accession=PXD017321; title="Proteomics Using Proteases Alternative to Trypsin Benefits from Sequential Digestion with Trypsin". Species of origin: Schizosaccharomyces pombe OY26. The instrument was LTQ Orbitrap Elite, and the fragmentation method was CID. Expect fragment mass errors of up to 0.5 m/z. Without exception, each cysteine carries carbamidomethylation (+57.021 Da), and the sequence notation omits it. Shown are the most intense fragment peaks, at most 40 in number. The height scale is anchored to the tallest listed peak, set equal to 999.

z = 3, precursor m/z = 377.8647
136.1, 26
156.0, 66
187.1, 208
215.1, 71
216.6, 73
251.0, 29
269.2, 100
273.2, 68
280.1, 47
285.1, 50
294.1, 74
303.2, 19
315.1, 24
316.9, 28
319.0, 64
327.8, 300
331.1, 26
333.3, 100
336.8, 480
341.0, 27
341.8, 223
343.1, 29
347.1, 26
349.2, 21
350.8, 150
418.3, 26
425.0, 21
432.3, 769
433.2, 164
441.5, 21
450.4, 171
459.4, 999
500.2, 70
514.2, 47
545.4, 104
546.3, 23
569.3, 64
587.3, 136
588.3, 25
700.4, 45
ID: DVRESLYIH (almost certain, 99%)
Modifications: none; Elemental formula: C50H78N14O16; Calculated mass: 1130.5720 Da; Mass error: +0.2 ppm; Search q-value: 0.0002; Protein match: Cell wall biosynthesis/cell cycle regulator smi1 (smi1, O14362); Position in protein: 173-181; Protein's organism: Schizosaccharomyces pombe
Identified fragments: 156.0 [y1], 269.2 [y2], 432.3 [y3], 216.6 [y3++], 545.4 [y4], 273.2 [y4++], 316.9 [y5++], 459.4 [y7++], 215.1 [b2], 587.3 [b5], 294.1 [b5++], 700.4 [b6], 350.8 [b6++], 450.4 [y7-H2O++], 569.3 [b5-H2O], 341.8 [b6-H2O++], 187.1 [a2], 136.1 [Y immonium], 433.2 [y3 13C], 546.3 [y4 13C], 588.3 [b5 13C]